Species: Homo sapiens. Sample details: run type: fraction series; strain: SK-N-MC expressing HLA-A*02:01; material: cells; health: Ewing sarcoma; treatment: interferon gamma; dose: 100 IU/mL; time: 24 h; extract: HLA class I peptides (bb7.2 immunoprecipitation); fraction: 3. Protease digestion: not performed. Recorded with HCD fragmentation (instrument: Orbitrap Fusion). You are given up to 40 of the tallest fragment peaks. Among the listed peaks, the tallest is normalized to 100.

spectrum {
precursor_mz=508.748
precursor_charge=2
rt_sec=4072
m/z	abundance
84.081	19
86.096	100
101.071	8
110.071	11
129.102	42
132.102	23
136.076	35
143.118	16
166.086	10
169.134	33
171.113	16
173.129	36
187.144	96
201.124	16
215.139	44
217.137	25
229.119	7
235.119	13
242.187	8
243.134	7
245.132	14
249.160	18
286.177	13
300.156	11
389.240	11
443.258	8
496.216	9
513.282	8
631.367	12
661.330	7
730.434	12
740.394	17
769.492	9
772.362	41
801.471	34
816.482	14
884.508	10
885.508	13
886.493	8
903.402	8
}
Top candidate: LMDGSPHFL - 0.99
Monoisotopic mass: 1015.4797 Da
Intensity explained: 27%
From protein: Intermembrane lipid transfer protein VPS13B (VPS13B, Q7Z7G8)
Residues whose order the peaks leave open: D3-S5, P6-F8
Peak annotations: immonium L/I (86.096) | immonium H (110.071) | y(1) (132.102) | a(2) (217.137) | b(2) (245.132) | y(4) (513.282) | y(7) (772.362) | y(8) (903.402)
Likely co-fragmented peptide: TLAVEIKEL/2 at m/z 508.31, with b(2) (215.139) | b(3) (286.177) | y(3) (389.240) | y(5) (631.367) | y(6) (730.434) | y(7) (801.471) | b(8) (884.508)